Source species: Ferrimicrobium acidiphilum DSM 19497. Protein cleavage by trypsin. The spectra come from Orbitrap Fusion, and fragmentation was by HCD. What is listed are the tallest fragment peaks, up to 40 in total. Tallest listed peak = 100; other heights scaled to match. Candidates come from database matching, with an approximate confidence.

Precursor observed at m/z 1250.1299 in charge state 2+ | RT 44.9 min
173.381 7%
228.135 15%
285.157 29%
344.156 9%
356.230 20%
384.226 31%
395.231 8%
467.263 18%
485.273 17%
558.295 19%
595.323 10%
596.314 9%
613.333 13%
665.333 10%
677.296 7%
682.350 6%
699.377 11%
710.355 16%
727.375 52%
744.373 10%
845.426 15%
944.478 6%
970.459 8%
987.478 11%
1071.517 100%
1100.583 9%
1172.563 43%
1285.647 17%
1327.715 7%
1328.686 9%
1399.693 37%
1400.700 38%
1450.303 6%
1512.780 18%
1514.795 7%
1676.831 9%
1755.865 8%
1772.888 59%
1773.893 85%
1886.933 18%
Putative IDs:
  [Carbamidomethyl]-LGGVTQNPYLNLTPETWYFTK (prob. 65%)
Assignments: 228.135 b2, 285.157 b3, 344.156 internal TQN, 356.230 a4, 384.226 b4, 395.231 y3, 467.263 b5-H2O, 485.273 b5, 558.295 y4, 595.323 b6-H2O, 596.314 b6-NH3, 613.333 b6, 677.296 internal PETWY, 699.377 a7, 710.355 b7-NH3, 727.375 b7, 744.373 y5, 845.426 y6, 970.459 b9-NH3, 1071.517 y8, 1100.583 b10, 1172.563 y9, 1285.647 y10, 1327.715 b12, 1399.693 y11, 1400.700 y11 iso1, 1512.780 y12, 1772.888 y14, 1773.893 y14 iso1, 1886.933 y15